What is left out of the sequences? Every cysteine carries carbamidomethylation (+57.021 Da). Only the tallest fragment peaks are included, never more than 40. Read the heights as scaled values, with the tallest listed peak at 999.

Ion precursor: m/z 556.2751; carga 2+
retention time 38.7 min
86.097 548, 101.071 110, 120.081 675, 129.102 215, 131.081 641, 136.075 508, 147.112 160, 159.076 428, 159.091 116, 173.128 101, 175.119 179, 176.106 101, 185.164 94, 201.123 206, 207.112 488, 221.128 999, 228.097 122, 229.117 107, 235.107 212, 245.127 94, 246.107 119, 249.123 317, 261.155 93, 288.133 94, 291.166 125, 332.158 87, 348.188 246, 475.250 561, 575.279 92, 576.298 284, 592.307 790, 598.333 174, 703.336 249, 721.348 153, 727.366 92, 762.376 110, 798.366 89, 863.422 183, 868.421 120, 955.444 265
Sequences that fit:
1) TFTWTPSSGK, probability 0.99
Molecular formula: C51H74N12O16; Calculated monoisotopic mass: 1110.5346 Da; Precursor error: +1.0 ppm; Backbone bonds with an ion: 6 of 9; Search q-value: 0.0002; Precursor neutral mass: 1110.536 Da; Order not shown by the fragments: T1-F2, P6-S7, S8-G9
Peak identities: {"imm(F)": 120.081, "y1-H2O": 129.102, "y1": 147.112, "imm(W)": 159.091, "a2": 221.128, "b2": 249.123, "y3": 291.166, "b3-H2O": 332.158, "y5": 475.250, "y6": 576.298, "y7": 762.376, "y8": 863.422}

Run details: Sample origin: Homo sapiens. Experimental condition: material: saliva. Peptides were produced with trypsin as the protease. MS/MS on Q Exactive, fragmentation by HCD.